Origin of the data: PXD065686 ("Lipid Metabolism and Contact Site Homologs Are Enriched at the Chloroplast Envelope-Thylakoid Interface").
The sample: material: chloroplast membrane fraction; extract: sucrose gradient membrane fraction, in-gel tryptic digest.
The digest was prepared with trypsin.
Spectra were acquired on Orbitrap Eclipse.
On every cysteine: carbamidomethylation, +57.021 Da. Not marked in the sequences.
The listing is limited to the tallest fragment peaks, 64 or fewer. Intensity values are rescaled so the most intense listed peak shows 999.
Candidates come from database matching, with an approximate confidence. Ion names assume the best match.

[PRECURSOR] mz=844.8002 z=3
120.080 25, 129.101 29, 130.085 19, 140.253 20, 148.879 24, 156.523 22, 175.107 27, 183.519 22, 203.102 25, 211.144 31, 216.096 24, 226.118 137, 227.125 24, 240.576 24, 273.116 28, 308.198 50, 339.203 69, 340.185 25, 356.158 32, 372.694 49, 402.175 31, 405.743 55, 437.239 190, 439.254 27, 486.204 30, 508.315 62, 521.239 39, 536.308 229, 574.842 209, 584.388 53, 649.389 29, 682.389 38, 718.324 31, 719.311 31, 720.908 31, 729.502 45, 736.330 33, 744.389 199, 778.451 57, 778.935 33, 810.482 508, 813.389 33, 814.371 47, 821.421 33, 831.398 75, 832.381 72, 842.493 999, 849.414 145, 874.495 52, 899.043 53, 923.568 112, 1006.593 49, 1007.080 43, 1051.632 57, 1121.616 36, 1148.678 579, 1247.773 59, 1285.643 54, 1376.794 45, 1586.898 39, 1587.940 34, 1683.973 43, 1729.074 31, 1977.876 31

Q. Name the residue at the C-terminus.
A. Lysine (K)

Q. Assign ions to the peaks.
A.
| m/z | ion |
|---|---|
| 120.080 | immonium F |
| 129.101 | y1-H2O |
| 130.085 | y1-NH3 |
| 175.107 | a2 |
| 203.102 | b2 |
| 211.144 | internal LP |
| 216.096 | internal SQ |
| 226.118 | internal PQ |
| 308.198 | internal LPP |
| 339.203 | internal QLP |
| 340.185 | internal PLE |
| 356.158 | b4-H2O |
| 405.743 | y7 2+ |
| 437.239 | internal PPLE |
| 439.254 | internal PLEV |
| 521.239 | b5 |
| 536.308 | internal PPLEV |
| 574.842 | y10 2+ |
| 584.388 | y5 |
| 718.324 | b7-H2O |
| 719.311 | b7-NH3 |
| 736.330 | b7 |
| 810.482 | y7 |
| 821.421 | a8 |
| 831.398 | b8-H2O |
| 832.381 | b8-NH3 |
| 842.493 | y15 2+ |
| 849.414 | b8 |
| 899.043 | y16 2+ |
| 923.568 | y8 |
| 1006.593 | y18 2+ |
| 1051.632 | y9 |
| 1148.678 | y10 |
| 1285.643 | b12 |
| 1376.794 | y12 |
| 1586.898 | y14 |
| 1683.973 | y15 |

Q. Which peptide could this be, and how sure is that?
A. {"TTGNFSQLPPLEVPQLPEALRPK": "confident, 99%"}

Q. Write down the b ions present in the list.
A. b2, b5, b7, b8 and b12.

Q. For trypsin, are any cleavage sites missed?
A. None were missed.

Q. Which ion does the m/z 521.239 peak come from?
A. Peak m/z 521.239 -> b5: the first 5 residues (TTGNF), charge 1+.